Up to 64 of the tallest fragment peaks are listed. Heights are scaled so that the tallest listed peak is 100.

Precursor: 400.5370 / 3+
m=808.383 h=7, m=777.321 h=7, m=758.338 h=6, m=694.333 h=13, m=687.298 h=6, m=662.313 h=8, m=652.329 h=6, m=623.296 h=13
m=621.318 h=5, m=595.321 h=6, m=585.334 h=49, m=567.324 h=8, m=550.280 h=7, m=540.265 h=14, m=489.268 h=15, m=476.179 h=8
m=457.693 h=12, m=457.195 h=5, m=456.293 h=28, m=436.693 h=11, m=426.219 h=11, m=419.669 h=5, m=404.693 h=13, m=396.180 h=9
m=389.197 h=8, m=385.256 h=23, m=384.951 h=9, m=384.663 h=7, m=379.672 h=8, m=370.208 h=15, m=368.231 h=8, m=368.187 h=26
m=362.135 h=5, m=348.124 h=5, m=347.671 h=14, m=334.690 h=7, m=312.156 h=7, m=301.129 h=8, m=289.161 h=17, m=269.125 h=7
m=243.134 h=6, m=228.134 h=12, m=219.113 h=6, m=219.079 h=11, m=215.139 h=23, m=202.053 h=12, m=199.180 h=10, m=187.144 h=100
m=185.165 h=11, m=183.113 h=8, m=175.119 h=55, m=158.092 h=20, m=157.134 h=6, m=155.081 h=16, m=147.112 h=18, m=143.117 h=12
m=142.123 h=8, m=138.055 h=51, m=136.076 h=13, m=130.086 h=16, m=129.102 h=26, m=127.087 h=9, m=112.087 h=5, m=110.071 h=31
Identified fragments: y(1) at 175.12; y(3) at 289.16; y(4) at 426.22; y(5) at 540.27; y(6) at 687.30; y(7) at 758.34; y(7)^2 at 379.67; y(8)^2 at 436.69; b(2) at 215.14; y(1)-NH3 at 158.09; y(6)-CH4SO at 623.30; y(7)-CH4SO at 694.33; y(7)-CH4SO^2 at 347.67; y(8)-CH4SO at 808.38; y(8)-CH4SO^2 at 404.69; a(2) at 187.14; H immonium at 110.07; R-NH3 immonium at 112.09
Suggested sequence: TLLNAM(+15.99)NHGGR
How sure: confident, 99%
Molecular formula: C48H82N18O16S; Calculated monoisotopic mass: 1198.5877 Da; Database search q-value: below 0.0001; Neutral mass: 1198.589 Da

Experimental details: Digestion: trypsin. Instrument: Q Exactive; fragmentation: HCD.